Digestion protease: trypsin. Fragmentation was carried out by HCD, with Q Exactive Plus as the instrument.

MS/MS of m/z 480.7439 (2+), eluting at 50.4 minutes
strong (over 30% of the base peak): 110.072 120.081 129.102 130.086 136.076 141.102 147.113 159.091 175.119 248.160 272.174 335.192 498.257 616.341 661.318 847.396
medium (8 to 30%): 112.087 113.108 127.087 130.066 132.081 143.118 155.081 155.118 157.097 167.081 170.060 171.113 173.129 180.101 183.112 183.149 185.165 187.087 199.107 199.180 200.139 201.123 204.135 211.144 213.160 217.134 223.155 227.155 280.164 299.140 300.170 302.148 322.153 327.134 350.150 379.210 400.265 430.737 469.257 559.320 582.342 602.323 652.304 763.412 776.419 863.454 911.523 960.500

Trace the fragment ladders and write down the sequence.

The precursor, m/z 480.7439 with charge state 2+, has neutral mass 959.473 Da.

Beginning at water plus a proton (19.018), read the y ions from the C-terminus:
y1 147.113: +128.095 = K
y2 248.160: +101.047 = T
y3 335.192: +87.032 = S
y4 498.257: +163.065 = Y
y5 661.318: +163.061 = Y
y6 847.396: +186.078 = W
What is left from the last y ion to MH+: 113.08 = L/I

The peptide that matches is IWYYSTK, with a calculated mass of 959.475 Da. These steps cannot tell L from I.

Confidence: very strong, 99%
Interpreted peaks:
147.113,y1
248.160,y2
335.192,y3
498.257,y4
661.318,y5
847.396,y6
300.170,b2
129.102,y1-H2O
130.086,y1-NH3
272.174,a2
136.076,imm Y
159.091,imm W